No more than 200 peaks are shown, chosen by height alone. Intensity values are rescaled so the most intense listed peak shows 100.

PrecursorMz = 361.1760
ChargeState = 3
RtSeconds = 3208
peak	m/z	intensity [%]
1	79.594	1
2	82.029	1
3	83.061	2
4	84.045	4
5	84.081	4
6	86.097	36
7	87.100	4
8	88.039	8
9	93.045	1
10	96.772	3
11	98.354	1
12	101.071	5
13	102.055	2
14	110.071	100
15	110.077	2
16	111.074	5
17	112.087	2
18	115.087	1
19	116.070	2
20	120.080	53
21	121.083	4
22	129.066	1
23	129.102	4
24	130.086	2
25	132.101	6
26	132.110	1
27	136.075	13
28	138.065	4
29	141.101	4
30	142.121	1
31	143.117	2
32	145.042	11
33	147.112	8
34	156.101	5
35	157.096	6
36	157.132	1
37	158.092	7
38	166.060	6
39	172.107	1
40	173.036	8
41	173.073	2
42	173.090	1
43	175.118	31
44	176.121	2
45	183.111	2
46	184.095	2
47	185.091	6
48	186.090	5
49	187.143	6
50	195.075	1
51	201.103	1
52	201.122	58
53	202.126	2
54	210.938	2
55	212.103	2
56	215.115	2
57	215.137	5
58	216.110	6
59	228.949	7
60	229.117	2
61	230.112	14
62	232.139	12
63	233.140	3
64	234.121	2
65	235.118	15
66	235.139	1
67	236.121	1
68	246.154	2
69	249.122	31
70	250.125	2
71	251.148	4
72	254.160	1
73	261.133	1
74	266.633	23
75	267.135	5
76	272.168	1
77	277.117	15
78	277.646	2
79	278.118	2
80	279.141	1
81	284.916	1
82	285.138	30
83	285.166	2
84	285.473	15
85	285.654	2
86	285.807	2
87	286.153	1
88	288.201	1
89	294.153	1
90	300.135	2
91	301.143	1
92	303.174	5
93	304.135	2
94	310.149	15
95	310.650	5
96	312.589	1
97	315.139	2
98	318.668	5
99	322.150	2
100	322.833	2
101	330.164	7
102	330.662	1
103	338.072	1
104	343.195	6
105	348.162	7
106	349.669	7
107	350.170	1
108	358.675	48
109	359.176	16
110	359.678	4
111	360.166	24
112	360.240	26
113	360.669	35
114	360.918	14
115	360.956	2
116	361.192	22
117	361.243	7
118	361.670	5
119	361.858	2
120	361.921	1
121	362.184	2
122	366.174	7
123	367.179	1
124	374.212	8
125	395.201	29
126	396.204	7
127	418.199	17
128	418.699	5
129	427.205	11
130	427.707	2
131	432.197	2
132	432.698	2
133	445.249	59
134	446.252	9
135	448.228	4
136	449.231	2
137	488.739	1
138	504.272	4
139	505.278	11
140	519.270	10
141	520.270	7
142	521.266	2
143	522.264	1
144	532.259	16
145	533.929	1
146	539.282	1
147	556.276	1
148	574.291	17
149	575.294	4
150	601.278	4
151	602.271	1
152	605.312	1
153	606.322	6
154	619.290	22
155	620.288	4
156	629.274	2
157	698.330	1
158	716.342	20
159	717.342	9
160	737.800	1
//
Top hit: DIHPSHYGR
Estimated confidence: secure
PTMs: none
Chemical formula: C47H68N16O14
Monoisotopic mass: 1080.5101 Da
Intensity explained: 52%
Precursor neutral mass: 1080.506 Da
Order taken from the database: none
Fragment annotation:
  175.118 y1
  232.139 y2
  395.201 y3
  532.259 y4
  266.633 y4^2
  619.290 y5
  310.149 y5^2
  716.342 y6
  358.675 y6^2
  427.205 y7^2
  285.138 y7^3
  322.833 y8^3
  229.117 b2
  366.174 b3
  158.092 y1-NH3
  215.115 y2-NH3
  601.278 y5-H2O
  301.143 y5-H2O^2
  698.330 y6-H2O
  349.669 y6-H2O^2
  418.199 y7-H2O^2
  348.162 b3-H2O
  88.039 a1
  201.122 a2
  157.096 internal PS-CO
  185.091 internal PS
  235.118 internal HP
  251.148 internal IH
  322.150 internal HPS
  86.097 immonium L/I
  110.071 immonium H
  112.087 immonium R-NH3
  136.075 immonium Y
  87.100 immonium L/I 13C
  111.074 immonium H 13C
  176.121 y1 13C
  202.126 a2 13C
  233.140 y2 13C
  236.121 internal HP 13C
  267.135 y4^2 13C
  285.473 y7^3 13C
  285.807 y7^3 13C2
  310.650 y5^2 13C
  350.170 y6-H2O^2 13C
  359.176 y6^2 13C
  359.678 y6^2 13C2
  367.179 b3 13C
  396.204 y3 13C
  418.699 y7-H2O^2 13C
  427.707 y7^2 13C
  620.288 y5 13C
  717.342 y6 13C

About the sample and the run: The sample: organism: Synechococcus; treatment: cyanophage infection. The protease here was trypsin. Acquired on Q Exactive with HCD.